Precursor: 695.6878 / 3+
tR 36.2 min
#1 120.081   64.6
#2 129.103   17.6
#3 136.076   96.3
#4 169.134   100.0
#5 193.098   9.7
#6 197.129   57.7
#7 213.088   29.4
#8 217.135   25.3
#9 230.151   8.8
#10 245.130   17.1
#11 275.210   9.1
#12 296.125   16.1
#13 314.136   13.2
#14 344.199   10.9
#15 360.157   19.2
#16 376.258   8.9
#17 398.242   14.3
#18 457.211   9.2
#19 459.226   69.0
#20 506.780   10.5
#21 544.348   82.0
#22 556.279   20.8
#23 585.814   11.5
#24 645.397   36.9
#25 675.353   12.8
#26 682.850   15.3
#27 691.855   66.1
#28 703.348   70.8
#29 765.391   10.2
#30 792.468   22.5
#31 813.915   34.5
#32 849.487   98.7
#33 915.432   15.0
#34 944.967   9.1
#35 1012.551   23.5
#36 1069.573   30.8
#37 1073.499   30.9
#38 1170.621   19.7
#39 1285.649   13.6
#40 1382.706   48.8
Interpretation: PVFDPFPDTGYGFTPATKK (99%)
Formula: C100H141N21O28; Precursor mass error: +7.7 ppm; Explained intensity: 99%; Taxon: Acididesulfobacillus acetoxydans; Measured neutral mass: 2084.042 Da; Cleavage: one end was not made by the enzyme; Order not fixed by the main ion series: P1-V2, P15-A16
What each peak is: 120.08 [immonium F], 129.10 [y1-H2O], 136.08 [immonium Y], 169.13 [a2], 197.13 [b2], 213.09 [internal-DP], 217.14 [internal-PF-CO], 230.15 [internal-TK], 245.13 [internal-PF], 275.21 [y2], 296.13 [internal-PDT-H2O], 314.14 [internal-PDT], 344.20 [b3], 360.16 [internal-FDP], 376.26 [y3], 398.24 [internal-PATK], 457.21 [internal-DPFP], 459.23 [b4], 506.78 [y9(2+)], 544.35 [y5], 556.28 [b5], 585.81 [y11(2+)], 645.40 [y6], 675.35 [a6], 682.85 [y13-H2O(2+)], 691.86 [y13(2+)], 703.35 [b6], 765.39 [y14(2+)], 792.47 [y7], 813.92 [y15(2+)], 849.49 [y8], 915.43 [b8], 944.97 [y17(2+)], 1012.55 [y9], 1069.57 [y10], 1073.50 [b10], 1170.62 [y11], 1285.65 [y12], 1382.71 [y13]

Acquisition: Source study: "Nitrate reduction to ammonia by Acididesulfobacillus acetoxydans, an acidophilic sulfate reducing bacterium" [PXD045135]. Sample organism: Acididesulfobacillus acetoxydans. Recorded for this sample: strain: DSM 29876; material: cells; medium: anoxic basal medium with glycerol and yeast extract; time: mid-exponential phase; treatment: nitrate as electron acceptor (20 mM nitrate). The proteins underwent trypsin digestion. The instrument was Orbitrap Exploris 480, and the fragmentation method was HCD.